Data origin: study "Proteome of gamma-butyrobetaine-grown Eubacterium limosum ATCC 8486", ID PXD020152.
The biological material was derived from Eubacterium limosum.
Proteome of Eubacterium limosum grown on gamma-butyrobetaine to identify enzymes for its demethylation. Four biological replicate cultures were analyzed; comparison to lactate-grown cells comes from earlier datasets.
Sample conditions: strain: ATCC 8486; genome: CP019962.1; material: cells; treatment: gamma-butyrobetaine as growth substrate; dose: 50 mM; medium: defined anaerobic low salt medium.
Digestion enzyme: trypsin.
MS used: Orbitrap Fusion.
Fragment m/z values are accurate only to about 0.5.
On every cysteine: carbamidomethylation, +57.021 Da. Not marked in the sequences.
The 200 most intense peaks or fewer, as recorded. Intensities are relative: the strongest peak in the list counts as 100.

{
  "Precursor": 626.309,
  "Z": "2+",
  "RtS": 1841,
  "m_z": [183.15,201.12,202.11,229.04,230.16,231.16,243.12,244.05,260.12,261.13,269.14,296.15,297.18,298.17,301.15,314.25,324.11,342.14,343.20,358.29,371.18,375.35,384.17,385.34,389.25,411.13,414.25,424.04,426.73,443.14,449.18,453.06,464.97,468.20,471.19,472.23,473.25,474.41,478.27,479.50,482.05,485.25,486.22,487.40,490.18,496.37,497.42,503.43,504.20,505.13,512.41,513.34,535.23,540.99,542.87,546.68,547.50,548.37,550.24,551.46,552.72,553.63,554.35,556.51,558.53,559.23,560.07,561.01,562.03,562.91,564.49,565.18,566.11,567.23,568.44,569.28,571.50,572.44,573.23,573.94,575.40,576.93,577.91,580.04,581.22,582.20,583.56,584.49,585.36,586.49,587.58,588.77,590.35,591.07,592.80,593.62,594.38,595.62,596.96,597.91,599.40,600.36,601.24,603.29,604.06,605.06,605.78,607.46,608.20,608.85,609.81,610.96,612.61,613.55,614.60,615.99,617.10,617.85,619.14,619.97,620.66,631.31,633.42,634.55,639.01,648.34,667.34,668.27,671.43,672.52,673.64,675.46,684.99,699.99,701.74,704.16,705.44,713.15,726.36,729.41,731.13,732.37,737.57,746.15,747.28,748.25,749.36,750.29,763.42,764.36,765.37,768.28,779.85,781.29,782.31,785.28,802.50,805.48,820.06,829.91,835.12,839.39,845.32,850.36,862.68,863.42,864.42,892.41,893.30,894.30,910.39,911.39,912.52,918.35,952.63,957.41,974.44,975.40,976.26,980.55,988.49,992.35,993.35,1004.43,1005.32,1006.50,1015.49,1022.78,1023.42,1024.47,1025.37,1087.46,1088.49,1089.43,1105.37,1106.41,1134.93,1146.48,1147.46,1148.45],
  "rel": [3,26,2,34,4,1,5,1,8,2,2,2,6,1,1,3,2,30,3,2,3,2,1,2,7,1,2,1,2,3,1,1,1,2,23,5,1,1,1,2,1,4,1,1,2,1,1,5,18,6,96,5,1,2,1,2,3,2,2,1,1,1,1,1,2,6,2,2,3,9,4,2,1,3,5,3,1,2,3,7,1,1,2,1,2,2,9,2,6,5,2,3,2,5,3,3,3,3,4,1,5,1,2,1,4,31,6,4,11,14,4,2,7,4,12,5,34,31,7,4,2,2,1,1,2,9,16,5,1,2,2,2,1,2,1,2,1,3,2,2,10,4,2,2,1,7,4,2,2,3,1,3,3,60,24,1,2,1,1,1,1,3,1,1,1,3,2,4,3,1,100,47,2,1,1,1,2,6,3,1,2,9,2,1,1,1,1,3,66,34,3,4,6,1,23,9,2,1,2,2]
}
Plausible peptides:
#1 DLLENYDEIK (99%)
Modified residues: none; Intensity explained: 62%; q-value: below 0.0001; Protein match: Lysine--tRNA ligase (lysS, A0AAC9QSX8); Location: 88-97; Measured neutral mass: 1250.603 Da
Peak annotations: 910.39: y7; 512.41: y8++; 1023.42: y8; 781.29: y6; 911.39: y7 iso1; 229.04: b2; 617.10: parent-H2O++; 1024.47: y8 iso1; 342.14: b3; 201.12: a2; 782.31: y6 iso1; 1105.37: b9; 471.19: b4; 504.20: y4; 667.34: y5; 992.35: b8; 1106.41: b9 iso1; 260.12: y2; 748.25: b6; 389.25: y3; 505.13: y4 iso1; 1088.49: b9-NH3; 975.40: b8-NH3; 585.36: b5; 243.12: y2-NH3; 472.23: b4 iso1; 668.27: y5 iso1; 749.36: b6 iso1; 1087.46: b9-H2O; 892.41: y7-H2O; 371.18: y3-H2O; 863.42: b7; 443.14: a4; 567.23: b5-H2O; 976.26: b8-NH3 iso1; 324.11: b3-H2O; 993.35: b8 iso1; 864.42: b7 iso1; 1089.43: b9-NH3 iso1